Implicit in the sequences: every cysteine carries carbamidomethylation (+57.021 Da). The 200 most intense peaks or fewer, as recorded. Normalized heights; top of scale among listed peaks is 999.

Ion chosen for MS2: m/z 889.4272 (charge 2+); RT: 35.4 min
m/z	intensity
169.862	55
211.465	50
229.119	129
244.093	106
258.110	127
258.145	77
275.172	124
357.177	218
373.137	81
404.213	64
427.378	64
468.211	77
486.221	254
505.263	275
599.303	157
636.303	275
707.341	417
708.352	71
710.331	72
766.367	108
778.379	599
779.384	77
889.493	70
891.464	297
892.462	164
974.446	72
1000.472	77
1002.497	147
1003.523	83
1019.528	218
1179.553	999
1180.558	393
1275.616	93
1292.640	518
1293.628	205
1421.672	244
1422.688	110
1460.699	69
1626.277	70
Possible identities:
#1 LDQELCQLAAMTEQK (confidence 0.99)
Molecular formula: C73H124N20O27S2 | Monoisotopic mass: 1776.8386 Da | Precursor error: +0.7 ppm | Explained intensity: 86% | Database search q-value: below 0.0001 | Source protein: Folylpolyglutamate synthase (fgs, A0A0D8FXS4) | Location: 97-111 | Measured neutral mass: 1776.840 Da | Residues the ladder does not order: L1-D2, Q14-K15
Fragment ions: 229.119 (b2), 244.093 (int DQ), 258.110 (int QE), 258.145 (y2-NH3), 275.172 (y2), 357.177 (b3), 373.137 (int DQE), 404.213 (y3), 468.211 (b4-H2O), 486.221 (b4), 505.263 (y4), 599.303 (b5), 636.303 (y5), 707.341 (y6), 766.367 (y13-H2O 2+), 778.379 (y7), 779.384 (y7 isotope), 891.464 (y8), 892.462 (y8 isotope), 1000.472 (b8), 1002.497 (y9-NH3), 1019.528 (y9), 1179.553 (y10), 1180.558 (y10 isotope), 1275.616 (y11-NH3), 1292.640 (y11), 1421.672 (y12)

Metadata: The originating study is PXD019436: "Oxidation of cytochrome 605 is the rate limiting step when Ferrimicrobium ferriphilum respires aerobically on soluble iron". The sample was obtained from Ferrimicrobium acidiphilum DSM 19497. The sample: strain: DSM 19497; material: cells. The proteins underwent trypsin digestion. Setup: Orbitrap Fusion, HCD.